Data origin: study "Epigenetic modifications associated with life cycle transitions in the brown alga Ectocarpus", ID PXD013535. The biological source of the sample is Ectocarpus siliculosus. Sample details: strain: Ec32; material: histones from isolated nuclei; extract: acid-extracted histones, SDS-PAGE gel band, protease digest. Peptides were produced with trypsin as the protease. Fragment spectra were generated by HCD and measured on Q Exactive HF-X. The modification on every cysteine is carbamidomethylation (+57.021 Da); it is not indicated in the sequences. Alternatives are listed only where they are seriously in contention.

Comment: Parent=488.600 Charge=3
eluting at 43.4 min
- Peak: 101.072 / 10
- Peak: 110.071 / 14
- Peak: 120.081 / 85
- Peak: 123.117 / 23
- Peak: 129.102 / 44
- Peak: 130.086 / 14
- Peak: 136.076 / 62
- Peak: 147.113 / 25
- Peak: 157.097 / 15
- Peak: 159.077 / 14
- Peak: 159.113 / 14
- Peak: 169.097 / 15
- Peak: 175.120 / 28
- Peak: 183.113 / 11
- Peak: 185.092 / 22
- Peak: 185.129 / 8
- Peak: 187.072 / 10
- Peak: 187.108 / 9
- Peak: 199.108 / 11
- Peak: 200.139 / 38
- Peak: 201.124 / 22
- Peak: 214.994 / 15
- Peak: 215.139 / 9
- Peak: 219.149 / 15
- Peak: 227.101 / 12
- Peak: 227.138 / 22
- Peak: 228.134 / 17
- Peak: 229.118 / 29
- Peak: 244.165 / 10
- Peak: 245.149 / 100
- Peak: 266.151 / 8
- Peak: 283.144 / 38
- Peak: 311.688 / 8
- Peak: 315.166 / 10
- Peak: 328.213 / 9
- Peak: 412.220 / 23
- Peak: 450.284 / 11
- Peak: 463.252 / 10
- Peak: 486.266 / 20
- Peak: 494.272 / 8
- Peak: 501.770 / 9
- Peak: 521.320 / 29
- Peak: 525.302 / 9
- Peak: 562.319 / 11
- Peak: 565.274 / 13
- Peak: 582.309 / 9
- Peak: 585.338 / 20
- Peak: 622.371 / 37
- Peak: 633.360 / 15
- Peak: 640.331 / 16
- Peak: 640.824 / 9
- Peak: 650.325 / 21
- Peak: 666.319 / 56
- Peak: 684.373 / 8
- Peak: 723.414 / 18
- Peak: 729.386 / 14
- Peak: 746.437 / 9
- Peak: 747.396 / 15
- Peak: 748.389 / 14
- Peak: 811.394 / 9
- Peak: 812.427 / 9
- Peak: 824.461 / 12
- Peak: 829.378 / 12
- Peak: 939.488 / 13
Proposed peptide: PSVQLDTTTAFRK
Confidence in the match: secure
Chemical formula: C64H106N18O21 | Share of listed intensity explained: 33% | Bonds covered: 9 of 12 | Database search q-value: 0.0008 | Protein: Importin subunit alpha (Esi_0254_0021, D8LJF5) | Organism: Ectocarpus siliculosus | Termini: one end was not made by the enzyme | Residues whose order the peaks leave open: P1-S2, V3-Q4, F11-R12
Annotated peaks:
- y1, 147.113
- y3, 450.284
- y4, 521.320
- y5, 622.371
- y5 2+, 311.688
- y6, 723.414
- y7, 824.461
- y8, 939.488
- b2, 185.092
- b4, 412.220
- b5, 525.302
- b6, 640.331
- y1-H2O, 129.102
- y1-NH3, 130.086
- y10-NH3 2+, 582.309
- b3-H2O, 266.151
- a2, 157.097
- internal SVQ, 315.166
- immonium Q, 101.072
- immonium F, 120.081